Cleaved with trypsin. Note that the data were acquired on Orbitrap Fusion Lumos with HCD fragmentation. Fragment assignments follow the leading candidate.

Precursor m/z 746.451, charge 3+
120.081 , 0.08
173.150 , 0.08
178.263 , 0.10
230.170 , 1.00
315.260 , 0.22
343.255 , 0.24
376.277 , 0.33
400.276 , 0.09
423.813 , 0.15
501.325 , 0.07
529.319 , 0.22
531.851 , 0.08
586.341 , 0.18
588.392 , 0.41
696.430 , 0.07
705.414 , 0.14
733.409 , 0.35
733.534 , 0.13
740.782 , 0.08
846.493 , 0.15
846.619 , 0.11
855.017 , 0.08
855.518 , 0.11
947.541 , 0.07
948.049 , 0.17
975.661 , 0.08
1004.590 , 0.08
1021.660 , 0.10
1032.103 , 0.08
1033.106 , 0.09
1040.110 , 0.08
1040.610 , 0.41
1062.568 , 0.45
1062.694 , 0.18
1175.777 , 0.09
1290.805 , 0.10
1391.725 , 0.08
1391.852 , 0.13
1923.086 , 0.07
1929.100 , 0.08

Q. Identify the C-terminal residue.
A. The residue is lysine (K).

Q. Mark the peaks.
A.
- 230.170: cleaved tag
- 1062.568: b8+
- 588.392: y6++
- 733.409: b5+
- 376.277: y1+
- 343.255: b1+
- 529.319: b3+
- 315.260: a1+
- 586.341: b4+
- 1062.694: y5+
- 948.049: y13++
- 423.813: y3++
- 846.493: b6+
- 705.414: a5+
- 1391.852: y8+
- 733.534: y2+
- 846.619: y3+
- 855.518: y11++ 13C
- 1290.805: y7+
- 1175.777: y6+
- 400.276: b2+
- 740.782: precursor-NH3+++
- 120.081: Imm-F
- 1391.725: b11+
- 975.661: y4+
- 855.017: y11++
- 531.851: y5++
- 501.325: a3+
- 696.430: y8++
- 947.541: b7+

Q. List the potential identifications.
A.
1. (tmt)-IGEGFLTDLSELK(tmt)K(tmt): 0.99